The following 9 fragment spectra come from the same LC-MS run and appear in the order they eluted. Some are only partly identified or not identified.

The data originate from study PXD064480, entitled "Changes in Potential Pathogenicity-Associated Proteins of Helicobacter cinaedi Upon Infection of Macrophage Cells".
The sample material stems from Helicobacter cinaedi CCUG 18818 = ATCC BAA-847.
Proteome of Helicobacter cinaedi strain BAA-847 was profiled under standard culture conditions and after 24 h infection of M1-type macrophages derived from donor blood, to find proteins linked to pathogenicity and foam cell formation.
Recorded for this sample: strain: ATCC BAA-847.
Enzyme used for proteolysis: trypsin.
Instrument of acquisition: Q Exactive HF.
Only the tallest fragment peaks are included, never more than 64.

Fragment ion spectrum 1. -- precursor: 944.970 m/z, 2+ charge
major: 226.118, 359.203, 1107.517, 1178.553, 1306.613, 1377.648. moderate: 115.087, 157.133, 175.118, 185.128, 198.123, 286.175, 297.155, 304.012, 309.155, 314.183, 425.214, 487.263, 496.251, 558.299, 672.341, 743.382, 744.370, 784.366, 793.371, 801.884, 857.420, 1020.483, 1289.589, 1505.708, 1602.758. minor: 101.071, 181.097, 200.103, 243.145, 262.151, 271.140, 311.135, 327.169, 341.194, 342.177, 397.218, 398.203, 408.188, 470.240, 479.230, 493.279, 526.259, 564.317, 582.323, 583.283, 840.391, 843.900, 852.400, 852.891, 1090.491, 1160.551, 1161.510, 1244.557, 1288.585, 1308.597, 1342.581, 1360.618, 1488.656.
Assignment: ALTPQAQASYNANAQPSR isolated at M+1
Certainty: secure, 99%
Not ruled out: none found
Calculated monoisotopic mass: 1886.9235 Da | Share of listed intensity explained: 86% | From protein: Beta-lactamase (HCBAA847_1261, A0AAI8MNE8) | Order not fixed by the main ion series: A1-L2
Peaks accounted for:
m/z 1107.517: y10
m/z 226.118: PQ internal
m/z 1178.553: y11
m/z 359.203: y3
m/z 1377.648: y13
m/z 1306.613: y12
m/z 297.155: PQA internal
m/z 801.884: y15^2
m/z 857.420: y8
m/z 1020.483: y9
m/z 425.214: PQAQ internal
m/z 1602.758: y15
m/z 185.128: b2
m/z 672.341: y6
m/z 198.123: PQ-CO internal
m/z 157.133: a2
m/z 743.382: y7
m/z 487.263: y4
m/z 1289.589: y12-NH3
m/z 558.299: y5
m/z 793.371: y15-NH3^2
m/z 286.175: b3
m/z 1505.708: y14
m/z 175.118: y1
m/z 496.251: PQAQA internal
m/z 200.103: QA internal
m/z 101.071: Imm-Q
m/z 398.203: TPQA internal
m/z 1360.618: y13-NH3
m/z 843.900: y16-NH3^2
m/z 342.177: y3-NH3
m/z 1090.491: y10-NH3
m/z 582.323: b6
m/z 852.400: y16^2
m/z 564.317: b6-H2O
m/z 583.283: PQAQAS internal
m/z 470.240: y4-NH3
m/z 1160.551: y11-H2O
m/z 271.140: AQA internal
m/z 341.194: y3-H2O
m/z 840.391: y8-NH3
m/z 493.279: b5-H2O
m/z 262.151: y2

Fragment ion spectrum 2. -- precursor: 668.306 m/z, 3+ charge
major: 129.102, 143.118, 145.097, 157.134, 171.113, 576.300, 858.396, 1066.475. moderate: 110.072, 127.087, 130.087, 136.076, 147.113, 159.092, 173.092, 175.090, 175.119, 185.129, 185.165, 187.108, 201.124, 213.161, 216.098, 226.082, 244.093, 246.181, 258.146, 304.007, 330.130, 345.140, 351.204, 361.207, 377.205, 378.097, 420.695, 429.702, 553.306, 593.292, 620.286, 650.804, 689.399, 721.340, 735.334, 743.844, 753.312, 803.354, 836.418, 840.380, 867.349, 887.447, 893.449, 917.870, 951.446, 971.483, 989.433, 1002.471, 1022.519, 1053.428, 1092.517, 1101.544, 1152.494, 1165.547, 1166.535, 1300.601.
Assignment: TATNEWN(+0.98)DVIHTNETEK
Certainty: secure, 99%
Not ruled out: none found
Calculated monoisotopic mass: 2001.8916 Da | Share of listed intensity explained: 41% | From protein: Na(+)/H(+) antiporter NhaA (nhaA, A0AAI8QFT5) | Order not fixed by the main ion series: T1-A2, T3-E5, D8-V9, N13-E14, T15-E16
Peaks accounted for:
m/z 129.102: y1-H2O
m/z 145.097: a2
m/z 858.396: y7
m/z 173.092: b2
m/z 650.804: y11^2
m/z 159.092: Imm-W
m/z 147.113: y1
m/z 721.340: y6
m/z 971.483: y8
m/z 1300.601: y11
m/z 330.130: N(+0.98)DV internal
m/z 130.087: y1-NH3
m/z 743.844: y12^2
m/z 345.140: TNE internal
m/z 429.702: y7^2
m/z 110.072: Imm-H
m/z 840.380: y7-H2O
m/z 735.334: y12-NH3^2
m/z 593.292: y10^2
m/z 377.205: y3
m/z 258.146: y2-H2O
m/z 620.286: y5
m/z 420.695: y7-H2O^2

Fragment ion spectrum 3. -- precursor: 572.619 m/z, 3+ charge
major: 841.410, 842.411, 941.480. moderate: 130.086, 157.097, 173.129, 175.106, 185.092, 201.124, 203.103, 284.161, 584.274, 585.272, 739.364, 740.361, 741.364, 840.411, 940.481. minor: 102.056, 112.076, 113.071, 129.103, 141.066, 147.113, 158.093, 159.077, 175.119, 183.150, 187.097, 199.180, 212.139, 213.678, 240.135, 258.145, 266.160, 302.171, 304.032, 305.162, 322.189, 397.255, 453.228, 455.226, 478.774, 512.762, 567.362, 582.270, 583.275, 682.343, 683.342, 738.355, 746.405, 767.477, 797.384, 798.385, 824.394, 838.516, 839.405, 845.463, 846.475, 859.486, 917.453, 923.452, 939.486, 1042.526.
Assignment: NAESQSMEASLAVLHK isolated at M+1
Certainty: favoured, 65%
Not ruled out: something unlisted (outside chance, 35%)
Peaks accounted for:
m/z 130.086: y1-NH3
m/z 158.093: a2
m/z 129.103: y1-H2O
m/z 397.255: y3
m/z 838.516: y8
m/z 567.362: y5
m/z 767.477: y7
m/z 102.056: Imm-E
m/z 147.113: y1
m/z 266.160: y2-H2O

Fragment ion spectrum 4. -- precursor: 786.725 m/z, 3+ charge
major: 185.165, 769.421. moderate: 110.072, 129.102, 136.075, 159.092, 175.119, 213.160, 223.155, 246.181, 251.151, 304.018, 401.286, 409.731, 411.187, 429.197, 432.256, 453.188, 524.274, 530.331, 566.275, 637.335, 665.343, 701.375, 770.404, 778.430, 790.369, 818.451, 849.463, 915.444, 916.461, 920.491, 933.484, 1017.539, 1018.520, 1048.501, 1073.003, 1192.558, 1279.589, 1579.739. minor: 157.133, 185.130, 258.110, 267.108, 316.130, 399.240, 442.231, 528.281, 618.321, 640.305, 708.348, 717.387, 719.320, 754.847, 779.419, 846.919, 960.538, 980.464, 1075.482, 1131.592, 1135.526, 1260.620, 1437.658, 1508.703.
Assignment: VIWEHIAAGTSGSDDWRETKV isolated at M+1
Certainty: secure, 99%
Not ruled out: none found
Calculated monoisotopic mass: 2356.1448 Da | Share of listed intensity explained: 55% | From protein: Secreted protein (hcp, A0AAI8MNA1) | Order not fixed by the main ion series: V1-I2, G9-T10, W16-T19, K20-V21
Peaks accounted for:
m/z 185.165: a2
m/z 159.092: Imm-W
m/z 818.451: y6
m/z 453.188: WEH internal
m/z 665.343: b5
m/z 110.072: Imm-H
m/z 915.444: y17^2
m/z 778.430: b6
m/z 1279.589: y11
m/z 1192.558: y10
m/z 790.369: y15^2
m/z 251.151: HI internal
m/z 223.155: HI-CO internal
m/z 566.275: IWEH internal
m/z 213.160: b2
m/z 246.181: y2
m/z 1579.739: y15
m/z 933.484: y7
m/z 916.461: y7-NH3
m/z 1048.501: y8
m/z 849.463: b7
m/z 920.491: b8
m/z 1073.003: y19^2
m/z 409.731: y6^2
m/z 267.108: EH internal
m/z 1437.658: y13
m/z 185.130: IA internal
m/z 316.130: WE internal
m/z 719.320: y13^2
m/z 1135.526: y9
m/z 754.847: y14^2
m/z 399.240: b3
m/z 640.305: y11^2
m/z 528.281: b4
m/z 846.919: y16^2
m/z 157.133: IA-CO internal
m/z 1508.703: y14

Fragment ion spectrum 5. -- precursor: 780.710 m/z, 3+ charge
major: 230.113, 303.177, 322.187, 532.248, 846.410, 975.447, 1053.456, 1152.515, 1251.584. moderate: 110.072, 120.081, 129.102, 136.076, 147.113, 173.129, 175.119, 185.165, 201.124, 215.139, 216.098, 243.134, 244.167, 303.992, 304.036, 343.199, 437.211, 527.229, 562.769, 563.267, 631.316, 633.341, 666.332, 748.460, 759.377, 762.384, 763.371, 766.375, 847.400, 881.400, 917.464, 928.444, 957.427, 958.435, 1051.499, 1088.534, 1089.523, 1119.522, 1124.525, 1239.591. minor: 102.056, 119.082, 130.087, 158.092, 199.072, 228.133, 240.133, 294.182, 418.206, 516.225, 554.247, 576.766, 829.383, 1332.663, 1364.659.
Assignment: SGEEIIHN(+0.98)GDVVIESQVNDGAR isolated at M+1
Certainty: probable, 90%
Not ruled out: none found
Calculated monoisotopic mass: 2338.1037 Da | Share of listed intensity explained: 56% | Order not fixed by the main ion series: S1-I5, I6-H7, G9-D10, G20-A21
Peaks accounted for:
m/z 846.410: y8
m/z 1152.515: b11
m/z 303.177: y3
m/z 975.447: y9
m/z 1053.456: b10
m/z 1251.584: b12
m/z 532.248: y5
m/z 631.316: y6
m/z 1088.534: y10
m/z 175.119: y1
m/z 847.400: y16-NH3^2
m/z 243.134: EI internal
m/z 759.377: y7
m/z 1089.523: y20-NH3^2
m/z 215.139: EI-CO internal
m/z 958.435: y9-NH3
m/z 216.098: SQ internal
m/z 527.229: b10^2
m/z 881.400: b8
m/z 110.072: Imm-H
m/z 1124.525: a11
m/z 766.375: b7
m/z 158.092: y1-NH3
m/z 228.133: QV internal
m/z 829.383: y8-NH3
m/z 102.056: Imm-E
m/z 1364.659: b13
m/z 418.206: y4
m/z 576.766: b11^2
m/z 516.225: b5

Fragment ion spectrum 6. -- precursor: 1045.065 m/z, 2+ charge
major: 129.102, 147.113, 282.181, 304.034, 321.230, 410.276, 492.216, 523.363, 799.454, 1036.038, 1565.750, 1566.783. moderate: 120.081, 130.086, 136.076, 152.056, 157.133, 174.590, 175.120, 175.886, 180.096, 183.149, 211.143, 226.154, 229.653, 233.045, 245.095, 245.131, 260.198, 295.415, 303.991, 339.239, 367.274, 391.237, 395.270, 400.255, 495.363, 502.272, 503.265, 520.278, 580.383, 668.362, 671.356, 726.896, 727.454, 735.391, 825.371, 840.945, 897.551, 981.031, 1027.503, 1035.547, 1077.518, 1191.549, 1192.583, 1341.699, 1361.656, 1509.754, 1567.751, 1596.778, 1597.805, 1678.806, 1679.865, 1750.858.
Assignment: KPLALGFGINSNEQVEMLK isolated at M+1
Certainty: secure, 99%
Not ruled out: none found
Calculated monoisotopic mass: 2087.1085 Da | Share of listed intensity explained: 56% | From protein: Tryptophan synthase alpha chain (trpA, A0AAI8MMD3) | Order not fixed by the main ion series: K1-P2, G8-I9, S11-E13
Peaks accounted for:
m/z 129.102: y1-H2O
m/z 410.276: b4
m/z 282.181: PLA internal
m/z 523.363: b5
m/z 321.230: b3-H2O
m/z 1036.038: precursor-NH3^2
m/z 147.113: y1
m/z 1565.750: y14
m/z 1361.656: y12
m/z 120.081: Imm-F
m/z 260.198: y2
m/z 897.551: b9
m/z 727.454: b7
m/z 520.278: y4
m/z 1191.549: y10
m/z 495.363: a5
m/z 211.143: PL internal
m/z 391.237: y3
m/z 339.239: b3
m/z 183.149: PL-CO internal
m/z 1341.699: b13
m/z 226.154: b2
m/z 130.086: y1-NH3
m/z 1077.518: y9
m/z 671.356: b13^2
m/z 1035.547: precursor-H2O^2
m/z 502.272: y4-H2O
m/z 735.391: b14^2
m/z 580.383: b6
m/z 1679.865: b16-H2O
m/z 840.945: b16-NH3^2
m/z 245.131: ML internal

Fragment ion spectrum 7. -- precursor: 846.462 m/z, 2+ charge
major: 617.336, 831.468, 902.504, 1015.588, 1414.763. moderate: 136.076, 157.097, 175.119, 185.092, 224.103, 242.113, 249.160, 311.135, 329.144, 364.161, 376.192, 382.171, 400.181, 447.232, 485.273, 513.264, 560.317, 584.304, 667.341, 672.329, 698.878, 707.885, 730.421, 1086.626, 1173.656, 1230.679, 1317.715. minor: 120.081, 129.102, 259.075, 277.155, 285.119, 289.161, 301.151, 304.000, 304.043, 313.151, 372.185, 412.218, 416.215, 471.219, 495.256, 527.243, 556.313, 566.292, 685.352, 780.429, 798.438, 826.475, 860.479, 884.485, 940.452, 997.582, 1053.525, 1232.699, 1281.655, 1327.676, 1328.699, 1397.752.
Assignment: YLPSGSALATIGLASNR isolated at M+1
Certainty: secure, 99%
Not ruled out: none found
Calculated monoisotopic mass: 1689.9050 Da | Share of listed intensity explained: 77% | From protein: Single-stranded DNA-binding protein (ssb, A0AAI8ML66) | Order not fixed by the main ion series: Y1-L2
Peaks accounted for:
m/z 902.504: y9
m/z 831.468: y8
m/z 617.336: y6
m/z 1015.588: y10
m/z 1414.763: y15
m/z 249.160: a2
m/z 136.076: Imm-Y
m/z 730.421: y7
m/z 1086.626: y11
m/z 1230.679: y13
m/z 1317.715: y14
m/z 707.885: y15^2
m/z 400.181: PSGSA internal
m/z 513.264: PSGSAL internal
m/z 329.144: PSGS internal
m/z 447.232: y4
m/z 185.092: PS internal
m/z 1173.656: y12
m/z 224.103: PSG-H2O internal
m/z 157.097: PS-CO internal
m/z 242.113: PSG internal
m/z 560.317: y5
m/z 175.119: y1
m/z 376.192: y3
m/z 698.878: y15-H2O^2
m/z 277.155: b2
m/z 289.161: y2
m/z 997.582: y10-H2O

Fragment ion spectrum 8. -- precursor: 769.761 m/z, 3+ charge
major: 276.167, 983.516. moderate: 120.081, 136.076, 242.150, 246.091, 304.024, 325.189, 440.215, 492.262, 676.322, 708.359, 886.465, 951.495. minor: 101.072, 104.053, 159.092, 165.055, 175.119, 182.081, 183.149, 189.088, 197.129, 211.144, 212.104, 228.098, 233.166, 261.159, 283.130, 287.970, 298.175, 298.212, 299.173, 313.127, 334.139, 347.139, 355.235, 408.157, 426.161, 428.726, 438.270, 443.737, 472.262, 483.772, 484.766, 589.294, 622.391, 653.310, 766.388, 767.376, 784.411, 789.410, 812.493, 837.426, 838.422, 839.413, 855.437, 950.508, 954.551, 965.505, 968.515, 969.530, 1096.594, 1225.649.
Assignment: MNTPLNIALLQLPPLSPTDTR isolated at M+2
Certainty: secure, 98%
Not ruled out: none found
Calculated monoisotopic mass: 2304.2512 Da | Share of listed intensity explained: 70% | From protein: Carbon-nitrogen hydrolase (HCBAA847_0477, A0AAI8QGG7) | Order not fixed by the main ion series: M1-N2, P4-I7, L10-Q11, P17-D19
Peaks accounted for:
m/z 983.516: y9
m/z 276.167: y2
m/z 492.262: y9^2
m/z 886.465: y8
m/z 325.189: PLN internal
m/z 242.150: LQ internal
m/z 676.322: y6
m/z 246.091: b2
m/z 951.495: b9-NH3
m/z 1096.594: y10
m/z 838.422: b8-NH3
m/z 855.437: b8
m/z 622.391: PLNIAL internal
m/z 950.508: b9-H2O
m/z 968.515: b9
m/z 443.737: y8^2
m/z 965.505: y9-H2O
m/z 589.294: y5
m/z 211.144: PL internal
m/z 438.270: PLNI internal
m/z 789.410: y7
m/z 767.376: b7-NH3
m/z 183.149: PL-CO internal
m/z 101.072: Imm-Q
m/z 784.411: b7
m/z 347.139: b3
m/z 355.235: LLQ internal
m/z 298.175: PLS internal
m/z 766.388: b7-H2O
m/z 837.426: b8-H2O
m/z 299.173: NIA internal
m/z 298.212: IAL internal
m/z 175.119: y1
m/z 653.310: b6-H2O
m/z 104.053: Imm-M

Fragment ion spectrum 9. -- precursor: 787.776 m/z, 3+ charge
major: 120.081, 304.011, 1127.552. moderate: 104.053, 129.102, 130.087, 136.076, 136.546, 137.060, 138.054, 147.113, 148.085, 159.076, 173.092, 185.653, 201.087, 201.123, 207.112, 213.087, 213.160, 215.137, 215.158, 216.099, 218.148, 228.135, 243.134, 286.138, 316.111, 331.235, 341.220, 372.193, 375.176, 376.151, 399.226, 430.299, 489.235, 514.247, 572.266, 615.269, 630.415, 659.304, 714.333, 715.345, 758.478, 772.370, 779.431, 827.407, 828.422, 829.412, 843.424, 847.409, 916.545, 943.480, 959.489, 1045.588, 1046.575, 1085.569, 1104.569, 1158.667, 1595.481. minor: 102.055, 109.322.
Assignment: ELFSQLQISGVLESAQSLVIAK isolated at M+1
Certainty: probable, 90%
Not ruled out: none found
Calculated monoisotopic mass: 2359.2999 Da | Share of listed intensity explained: 38% | From protein: Uncharacterized protein (HCBAA847_1833, A0AAI8MNV2) | Order not fixed by the main ion series: E1-L2, F3-V11, S14-A15, S17-L18
Peaks accounted for:
m/z 120.081: Imm-F
m/z 215.137: a2
m/z 916.545: y9
m/z 218.148: y2
m/z 147.113: y1
m/z 1045.588: y10
m/z 828.422: b7-H2O
m/z 243.134: b2
m/z 331.235: y3
m/z 430.299: y4
m/z 201.123: y2-NH3
m/z 758.478: y7
m/z 372.193: b3-H2O
m/z 399.226: GVLE internal
m/z 1158.667: y11
m/z 630.415: y6
m/z 1085.569: b10-H2O
m/z 129.102: y1-H2O
m/z 829.412: b7-NH3
m/z 130.087: y1-NH3
m/z 102.055: a1